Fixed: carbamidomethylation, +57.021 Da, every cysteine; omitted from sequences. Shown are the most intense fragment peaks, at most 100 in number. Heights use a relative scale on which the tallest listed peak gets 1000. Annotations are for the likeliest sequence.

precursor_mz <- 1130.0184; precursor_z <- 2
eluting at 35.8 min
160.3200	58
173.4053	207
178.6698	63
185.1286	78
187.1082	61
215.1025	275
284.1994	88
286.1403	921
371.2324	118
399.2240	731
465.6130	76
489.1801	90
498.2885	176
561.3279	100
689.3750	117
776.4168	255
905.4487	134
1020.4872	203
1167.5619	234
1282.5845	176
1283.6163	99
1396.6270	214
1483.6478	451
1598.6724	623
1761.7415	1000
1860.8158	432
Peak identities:
* 185.13 = int. AI
* 187.11 = a2
* 215.10 = b2
* 284.20 = int. VAI
* 286.14 = b3
* 371.23 = a4
* 399.22 = b4
* 498.29 = b5
* 561.33 = y5
* 689.38 = y6
* 776.42 = y7
* 905.45 = y8
* 1020.49 = y9
* 1167.56 = y10
* 1282.58 = y11
* 1396.63 = y12
* 1483.65 = b13
* 1598.67 = y14
* 1761.74 = y15
* 1860.82 = y16
Matches: {"N(deam)VAIVYDSNDFDQ(deam)SQAETLK": 0.95}
Mods: deamidation on N1 and deamidation on Q13; Formula: C97H147N23O39; Mass error: -0.2 ppm; Intensity explained: 92%; Bond coverage: 13 of 19; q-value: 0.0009; Neutral mass: 2258.022 Da; Order not shown by the fragments: N1-V2, D7-S8, A16-K20

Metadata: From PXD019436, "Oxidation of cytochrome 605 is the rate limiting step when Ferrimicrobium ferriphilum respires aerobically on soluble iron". The sample material stems from Ferrimicrobium acidiphilum DSM 19497. Sample details: strain: DSM 19497; material: cells. enzyme=trypsin. How were the spectra acquired? On Orbitrap Fusion, using HCD.